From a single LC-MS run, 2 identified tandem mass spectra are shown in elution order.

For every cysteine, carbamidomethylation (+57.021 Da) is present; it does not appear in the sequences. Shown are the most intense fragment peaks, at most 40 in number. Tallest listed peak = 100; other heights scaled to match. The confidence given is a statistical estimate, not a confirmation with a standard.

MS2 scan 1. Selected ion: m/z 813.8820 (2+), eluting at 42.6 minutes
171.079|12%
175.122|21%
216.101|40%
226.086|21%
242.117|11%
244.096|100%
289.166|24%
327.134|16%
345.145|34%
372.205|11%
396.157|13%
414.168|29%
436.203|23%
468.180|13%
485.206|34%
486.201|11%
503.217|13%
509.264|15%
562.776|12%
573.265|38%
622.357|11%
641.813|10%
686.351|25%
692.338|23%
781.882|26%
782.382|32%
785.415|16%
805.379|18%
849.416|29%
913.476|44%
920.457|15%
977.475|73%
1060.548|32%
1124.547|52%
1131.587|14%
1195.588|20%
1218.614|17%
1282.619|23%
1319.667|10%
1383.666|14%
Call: NETSAFGAYLHM[Oxidation]GGR (confidence 99%)
Modifications: oxidation on M12; Theoretical neutral mass: 1625.7256 Da
Peak labels: 175.12 -> y1 | 216.10 -> a2 | 226.09 -> b2-H2O | 244.10 -> b2 | 289.17 -> y3 | 327.13 -> b3-H2O | 345.15 -> b3 | 372.21 -> y4-CH4SO | 414.17 -> b4-H2O | 436.20 -> y4 | 485.21 -> b5-H2O | 503.22 -> b5 | 509.26 -> y5-CH4SO | 562.78 -> y10++ | 573.27 -> y5 | 641.81 -> y12++ | 686.35 -> y6 | 692.34 -> y13++ | 781.88 -> parent-CH4SO++ | 782.38 -> parent-CH4SO++ isotope | 785.42 -> y7-CH4SO | 849.42 -> y7 | 913.48 -> y9-CH4SO | 920.46 -> y8 | 977.48 -> y9 | 1060.55 -> y10-CH4SO | 1124.55 -> y10 | 1131.59 -> y11-CH4SO | 1195.59 -> y11 | 1218.61 -> y12-CH4SO | 1282.62 -> y12 | 1319.67 -> y13-CH4SO | 1383.67 -> y13

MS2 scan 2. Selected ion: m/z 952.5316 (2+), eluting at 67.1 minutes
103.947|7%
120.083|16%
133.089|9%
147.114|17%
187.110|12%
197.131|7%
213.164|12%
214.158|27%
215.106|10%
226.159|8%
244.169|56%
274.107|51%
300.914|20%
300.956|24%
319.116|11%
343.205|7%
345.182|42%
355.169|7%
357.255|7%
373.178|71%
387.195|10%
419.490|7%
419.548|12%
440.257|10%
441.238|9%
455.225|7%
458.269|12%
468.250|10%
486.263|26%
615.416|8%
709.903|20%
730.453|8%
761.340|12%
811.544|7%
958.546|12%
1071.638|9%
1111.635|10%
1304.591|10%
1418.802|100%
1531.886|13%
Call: SADVLPSYLVEDLEIIK (confidence 90%)
Modifications: none; Theoretical neutral mass: 1903.0190 Da
Peak labels: 147.11 -> y1 | 187.11 -> int(DV-CO) | 213.16 -> int(VL) | 215.11 -> int(DV) | 274.11 -> b3 | 345.18 -> a4 | 355.17 -> b4-H2O | 373.18 -> b4 | 458.27 -> a5 | 468.25 -> b5-H2O | 486.26 -> b5 | 615.42 -> y5 | 709.90 -> y12++ | 730.45 -> y6 | 1071.64 -> y9 | 1418.80 -> y12 | 1531.89 -> y13

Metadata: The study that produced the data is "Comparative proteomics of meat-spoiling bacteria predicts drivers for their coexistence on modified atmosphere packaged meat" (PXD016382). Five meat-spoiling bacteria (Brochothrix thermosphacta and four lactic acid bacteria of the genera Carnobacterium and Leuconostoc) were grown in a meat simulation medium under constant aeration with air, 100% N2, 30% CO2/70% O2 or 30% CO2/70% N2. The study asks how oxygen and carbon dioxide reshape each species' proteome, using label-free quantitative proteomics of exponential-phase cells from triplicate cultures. Experimental condition: material: bacterial cells; medium: meat simulation medium; time: exponential growth phase. Proteins were cut into peptides with trypsin. Spectra were recorded on Q Exactive HF-X using HCD fragmentation.